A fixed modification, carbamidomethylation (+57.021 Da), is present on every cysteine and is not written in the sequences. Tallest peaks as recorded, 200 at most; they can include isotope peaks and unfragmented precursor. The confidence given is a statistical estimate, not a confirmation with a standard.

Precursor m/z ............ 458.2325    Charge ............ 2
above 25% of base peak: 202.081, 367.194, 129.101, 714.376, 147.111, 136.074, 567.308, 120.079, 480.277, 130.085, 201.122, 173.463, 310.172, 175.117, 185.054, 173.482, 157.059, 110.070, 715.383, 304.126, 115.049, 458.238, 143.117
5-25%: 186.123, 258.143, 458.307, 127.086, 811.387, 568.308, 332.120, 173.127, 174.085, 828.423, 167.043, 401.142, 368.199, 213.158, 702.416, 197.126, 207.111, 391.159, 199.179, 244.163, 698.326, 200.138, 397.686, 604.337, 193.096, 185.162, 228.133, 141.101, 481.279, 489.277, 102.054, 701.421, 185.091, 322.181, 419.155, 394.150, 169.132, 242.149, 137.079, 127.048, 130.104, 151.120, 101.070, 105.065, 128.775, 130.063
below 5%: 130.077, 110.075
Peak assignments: y1 at 147.111, y2 at 310.172, y3 at 367.194, y4 at 480.277, y5 at 567.308, y6 at 714.376, y7 at 828.423, b2 at 202.081, y1-H2O at 129.101, y1-NH3 at 130.085, y7-NH3 at 811.387, b2-NH3 at 185.054, b3-NH3 at 332.120, b4-NH3 at 419.155, a2 at 174.085, int. SI-CO at 173.127, int. SI at 201.122, int. SIG at 258.143, F immonium at 120.079, Y immonium at 136.074, Y immonium 13C at 137.079, y3 13C at 368.199, y4 13C at 481.279, y5 13C at 568.308, y6 13C at 715.383
Rank 1: SNFSIGYK
Match confidence: firm
Mods: none
Formula: C42H62N10O13
Error: +0.7 ppm
Share of listed intensity explained: 62%
Bonds covered: 7 of 7
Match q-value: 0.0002
Neutral mass: 914.450 Da
Residues the ladder does not order: none

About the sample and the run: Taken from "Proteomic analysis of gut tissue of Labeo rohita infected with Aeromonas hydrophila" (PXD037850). The sample was taken from Labeo rohita. Digestion was done with trypsin. Mass spectrometer: Orbitrap Fusion. Fragmentation method: HCD.